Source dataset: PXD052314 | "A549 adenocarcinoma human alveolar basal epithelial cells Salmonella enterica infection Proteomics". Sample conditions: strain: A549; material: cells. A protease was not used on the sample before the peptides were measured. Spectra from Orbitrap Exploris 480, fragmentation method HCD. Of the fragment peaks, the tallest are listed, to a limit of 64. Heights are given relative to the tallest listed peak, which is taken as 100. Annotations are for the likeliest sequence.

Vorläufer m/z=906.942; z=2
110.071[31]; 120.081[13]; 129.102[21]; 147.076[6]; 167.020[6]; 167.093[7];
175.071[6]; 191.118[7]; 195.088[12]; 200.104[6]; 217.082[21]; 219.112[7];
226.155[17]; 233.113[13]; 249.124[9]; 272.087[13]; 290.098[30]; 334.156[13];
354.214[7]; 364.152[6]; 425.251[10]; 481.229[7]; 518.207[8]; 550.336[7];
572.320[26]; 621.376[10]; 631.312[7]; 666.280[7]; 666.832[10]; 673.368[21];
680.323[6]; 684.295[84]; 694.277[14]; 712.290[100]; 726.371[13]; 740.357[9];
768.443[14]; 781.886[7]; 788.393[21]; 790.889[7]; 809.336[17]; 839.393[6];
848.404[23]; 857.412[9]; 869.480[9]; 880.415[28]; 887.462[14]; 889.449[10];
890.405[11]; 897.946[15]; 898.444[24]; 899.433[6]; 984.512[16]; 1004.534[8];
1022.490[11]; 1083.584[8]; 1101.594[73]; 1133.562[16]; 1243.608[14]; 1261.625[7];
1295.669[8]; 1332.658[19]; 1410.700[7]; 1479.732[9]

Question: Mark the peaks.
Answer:
y2 +DV 233.11
y3 +T 334.16
y4 +F 481.23
y6 +QA 680.32
y9 +VPK 1004.53
y10 +P 1101.59
y12 +GH 1295.67
y13 +D 1410.70
b2 +SS 175.07
b3 +D 290.10
b5 +LD 518.21
b7 +GH 712.29
b8 +P 809.34
b11 +VPK 1133.56
b12 +Q 1261.63
b12^2 631.31
b13 +A 1332.66
b13^2 666.83
b14 +F 1479.73
b14^2 740.36
b15^2 +T 790.89
b16^2 +D 848.40
y8-18 887.46
y10-18 1083.58
b3-18 272.09
b7-18 694.28
b9-18 890.41
b12-18 1243.61
b15-18^2 781.89
b16-18^2 839.39
a2 147.08
a7 684.30
prec-18^2 897.95
int(GH-28) 167.09
int(AF-28) 191.12
int(GH) 195.09
int(QA) 200.10
int(TD) 217.08
int(AF) 219.11
int(PK) 226.16
int(FT) 249.12
int(PKQ) 354.21
int(FTD) 364.15
int(PKQA) 425.25
int(PVPKQ) 550.34
int(PKQAF) 572.32
int(PVPKQA) 621.38
int(PKQAFT) 673.37
imm. H 110.07
imm. F 120.08
prec-18^2 13C 898.44

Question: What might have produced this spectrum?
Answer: SSDLDGHPVPKQAFTDV
Match confidence: 99%

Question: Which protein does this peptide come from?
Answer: Transketolase (TKT, P29401, Homo sapiens), residues 104 to 120.

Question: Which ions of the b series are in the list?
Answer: b2, b3, b5, b7, b8, b11, b12, b13, b14, b15 and b16.

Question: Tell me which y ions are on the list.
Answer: y2, y3, y4, y6, y9, y10, y12 and y13.

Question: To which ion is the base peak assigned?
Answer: m/z 712.290 = b7; the first 7 residues (SSDLDGH), charge 1+.